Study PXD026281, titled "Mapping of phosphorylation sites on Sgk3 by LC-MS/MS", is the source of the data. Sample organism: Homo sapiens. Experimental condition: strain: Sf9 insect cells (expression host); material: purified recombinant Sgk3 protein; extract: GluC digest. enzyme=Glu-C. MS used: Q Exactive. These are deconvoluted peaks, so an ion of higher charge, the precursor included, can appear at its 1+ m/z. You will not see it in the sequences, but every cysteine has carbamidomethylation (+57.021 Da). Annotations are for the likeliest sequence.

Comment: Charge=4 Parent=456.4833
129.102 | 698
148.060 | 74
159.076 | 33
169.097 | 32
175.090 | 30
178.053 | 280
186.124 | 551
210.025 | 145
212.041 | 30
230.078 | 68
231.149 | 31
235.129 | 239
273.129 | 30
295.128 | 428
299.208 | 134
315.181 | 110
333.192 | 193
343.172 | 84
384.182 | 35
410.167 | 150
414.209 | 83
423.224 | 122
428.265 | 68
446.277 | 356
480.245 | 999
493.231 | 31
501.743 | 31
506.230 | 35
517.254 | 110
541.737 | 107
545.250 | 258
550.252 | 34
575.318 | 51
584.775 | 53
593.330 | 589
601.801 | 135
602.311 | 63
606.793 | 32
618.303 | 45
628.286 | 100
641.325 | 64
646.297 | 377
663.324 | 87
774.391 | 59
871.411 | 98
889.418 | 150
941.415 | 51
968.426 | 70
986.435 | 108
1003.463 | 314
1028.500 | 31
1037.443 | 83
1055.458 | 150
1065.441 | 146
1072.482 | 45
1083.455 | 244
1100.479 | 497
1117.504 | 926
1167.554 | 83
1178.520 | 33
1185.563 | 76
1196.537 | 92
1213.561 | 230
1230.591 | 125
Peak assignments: 148.060 is y1, 159.076 is a2, 186.124 is GK internal, 230.078 is DN internal, 273.129 is b5 2+, 295.128 is y2, 299.208 is LGK internal, 315.181 is a3, 333.192 is GKF internal, 343.172 is b3, 414.209 is b4, 423.224 is y3, 446.277 is LGKF internal, 480.245 is y4, 493.231 is b9-H2O 2+, 517.254 is a5, 545.250 is b5, 550.252 is b10-H2O 2+, 575.318 is y5-H2O, 593.330 is y5, 606.793 is b11-H2O 2+, 618.303 is a6, 628.286 is b6-H2O, 646.297 is b6, 774.391 is b7, 871.411 is b8-H2O, 889.418 is b8, 986.435 is b9-NH3, 1003.463 is b9, 1100.479 is b10-NH3, 1117.504 is b10, 1213.561 is b11-NH3, 1230.591 is b11
Best candidate: GERAMTKDNNLLGKFE [0.99]
Calculated mass: 1821.9043 Da; Precursor error: -0.1 ppm; Matched intensity: 68%; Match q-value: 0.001; Taxon: Homo sapiens; Measured neutral mass: 1821.904 Da